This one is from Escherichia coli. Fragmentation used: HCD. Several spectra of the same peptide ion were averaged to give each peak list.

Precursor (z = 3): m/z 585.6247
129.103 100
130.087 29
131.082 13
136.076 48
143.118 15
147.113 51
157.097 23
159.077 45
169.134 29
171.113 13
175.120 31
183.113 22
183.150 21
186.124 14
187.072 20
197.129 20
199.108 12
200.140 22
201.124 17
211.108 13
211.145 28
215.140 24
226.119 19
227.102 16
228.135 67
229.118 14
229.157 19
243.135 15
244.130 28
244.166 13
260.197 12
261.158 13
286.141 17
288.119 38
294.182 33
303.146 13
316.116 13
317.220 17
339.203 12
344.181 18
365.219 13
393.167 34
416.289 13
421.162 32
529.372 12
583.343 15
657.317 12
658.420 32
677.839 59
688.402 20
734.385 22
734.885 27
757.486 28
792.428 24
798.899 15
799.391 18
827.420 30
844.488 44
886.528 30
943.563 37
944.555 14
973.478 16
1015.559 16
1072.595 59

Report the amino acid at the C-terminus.
The residue is lysine (K).

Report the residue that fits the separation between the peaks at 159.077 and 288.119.
The peaks are 129.042 apart, matching glutamate (E) with residue mass 129.043.

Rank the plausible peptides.
1. TGEIPRTDEVYEAFK | near certain, 99%

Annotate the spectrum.
y1-18 = 129.10; y1-17 = 130.09; a2 = 131.08; immonium Y = 136.08; y1 = 147.11; b2 = 159.08; y3^2 = 183.11; b3 = 288.12; y2 = 294.18; y3 = 365.22; y5 = 657.32; y11^2 = 677.84; y12^2 = 734.39; y12^2+i = 734.89; y13^2 = 798.90; y13^2+i = 799.39; y14^2 = 827.42

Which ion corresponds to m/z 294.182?
The ion y2 accounts for m/z 294.182: the last 2 residues (FK), charge 1+.